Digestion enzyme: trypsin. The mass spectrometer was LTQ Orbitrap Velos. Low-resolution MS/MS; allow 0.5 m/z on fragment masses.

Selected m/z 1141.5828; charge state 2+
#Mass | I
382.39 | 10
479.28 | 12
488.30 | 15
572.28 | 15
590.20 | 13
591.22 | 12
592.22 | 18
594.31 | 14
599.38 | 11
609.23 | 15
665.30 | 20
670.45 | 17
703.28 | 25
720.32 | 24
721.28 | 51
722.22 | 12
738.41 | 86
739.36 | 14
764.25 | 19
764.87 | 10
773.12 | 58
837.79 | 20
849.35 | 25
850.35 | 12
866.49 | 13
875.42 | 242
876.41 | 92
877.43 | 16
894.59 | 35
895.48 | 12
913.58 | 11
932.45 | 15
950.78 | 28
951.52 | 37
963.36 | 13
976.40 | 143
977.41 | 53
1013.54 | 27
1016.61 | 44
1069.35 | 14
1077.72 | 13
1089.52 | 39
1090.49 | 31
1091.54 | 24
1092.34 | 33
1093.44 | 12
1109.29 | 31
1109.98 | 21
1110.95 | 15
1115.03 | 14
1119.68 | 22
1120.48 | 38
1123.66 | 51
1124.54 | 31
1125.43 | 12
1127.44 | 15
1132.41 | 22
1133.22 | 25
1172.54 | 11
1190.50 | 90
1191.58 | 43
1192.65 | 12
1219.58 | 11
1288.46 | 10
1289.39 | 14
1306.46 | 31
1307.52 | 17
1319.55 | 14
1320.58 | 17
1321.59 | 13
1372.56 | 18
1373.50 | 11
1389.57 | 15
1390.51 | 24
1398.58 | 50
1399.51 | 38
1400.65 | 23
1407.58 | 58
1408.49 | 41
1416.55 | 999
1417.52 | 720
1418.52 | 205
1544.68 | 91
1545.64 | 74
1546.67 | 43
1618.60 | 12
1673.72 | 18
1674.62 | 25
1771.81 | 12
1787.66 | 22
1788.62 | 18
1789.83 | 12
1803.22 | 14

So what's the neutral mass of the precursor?
2281.151 Da, obtained as 2 × (m/z − 1.00728).

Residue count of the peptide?
Number of residues: 20.

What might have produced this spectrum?
SYMLNEKPETLTPLANAYAR
Confidence: very strong, 99%
Runners-up: none

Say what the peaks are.
y(6) (665.30) | b(6)-H2O (720.32) | b(6)-NH3 (721.28) | b(6)-NH3 M+1 (722.22) | b(6) (738.41) | b(6) M+1 (739.36) | y(14)++ (773.12) | b(7)-NH3 (849.35) | b(7)-NH3 M+1 (850.35) | y(8) (875.42) | y(8) M+1 (876.41) | y(16)++ (894.59) | y(9) (976.40) | y(9) M+1 (977.41) | y(18)++ (1016.61) | y(10) (1089.52) | y(10) M+1 (1090.49) | b(9) (1092.34) | b(9) M+1 (1093.44) | precursor-H2O++ (1132.41) | y(11) (1190.50) | y(11) M+1 (1191.58) | b(11) (1306.46) | b(11) M+1 (1307.52) | b(12)-NH3 (1390.51) | y(13)-H2O (1398.58) | y(13)-H2O M+1 (1399.51) | b(12) (1407.58) | b(12) M+1 (1408.49) | y(13) (1416.55) | y(13) M+1 (1417.52) | y(14) (1544.68) | y(14) M+1 (1545.64) | y(16) (1787.66) | y(16) M+1 (1788.62)

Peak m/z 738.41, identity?
The m/z 738.41 peak is b(6), meaning the first 6 residues (SYMLNE), charge 1+.